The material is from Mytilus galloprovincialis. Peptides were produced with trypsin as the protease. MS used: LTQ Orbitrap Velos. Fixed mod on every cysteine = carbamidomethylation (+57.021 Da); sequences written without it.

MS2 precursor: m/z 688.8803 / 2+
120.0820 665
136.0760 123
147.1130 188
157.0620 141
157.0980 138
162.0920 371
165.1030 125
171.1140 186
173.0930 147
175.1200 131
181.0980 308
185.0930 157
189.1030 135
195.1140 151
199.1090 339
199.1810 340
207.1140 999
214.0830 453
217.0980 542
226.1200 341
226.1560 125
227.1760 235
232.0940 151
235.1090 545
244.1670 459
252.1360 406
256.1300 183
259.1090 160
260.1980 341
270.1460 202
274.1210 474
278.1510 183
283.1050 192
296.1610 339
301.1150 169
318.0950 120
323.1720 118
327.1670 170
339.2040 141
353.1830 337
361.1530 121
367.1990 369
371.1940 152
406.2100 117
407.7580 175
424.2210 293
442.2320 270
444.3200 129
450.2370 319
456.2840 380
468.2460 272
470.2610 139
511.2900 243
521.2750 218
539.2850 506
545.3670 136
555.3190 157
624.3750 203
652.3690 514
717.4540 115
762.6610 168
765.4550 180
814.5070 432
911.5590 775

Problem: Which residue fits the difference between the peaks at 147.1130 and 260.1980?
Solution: Observed difference: 113.0850. Matching residue: leucine or isoleucine (L/I). Residue mass: 113.0841.

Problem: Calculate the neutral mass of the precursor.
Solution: Computed: 1375.746 Da. Method: (m/z − 1.00728) × 2.

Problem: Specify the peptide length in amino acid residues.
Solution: Length: 14 residues.

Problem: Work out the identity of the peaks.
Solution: y1 = 147.11, y2 = 260.20, y4 = 444.32, y5 = 545.37, y7 = 717.45, y8 = 814.51, y8++ = 407.76, y9 = 911.56, y9++ = 456.28, b2 = 235.11, b2-H2O = 217.10, b3-H2O = 274.12, b4-H2O = 361.15, a2 = 207.11, int. SGS-H2O = 214.08, int. SGS = 232.09, int. PTA-H2O = 252.14, int. PTA = 270.15, int. PPT-H2O = 278.15, int. PPT = 296.16, int. PPTA = 367.20, int. PTAT = 371.19, int. PTATA = 442.23, int. PPTAT = 468.25, int. PPTATA = 539.29, int. PTATAI = 555.32, immonium F = 120.08

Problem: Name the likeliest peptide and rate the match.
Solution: FSGSSPPTATAILK
Estimated probability: 0.99
Next best: none close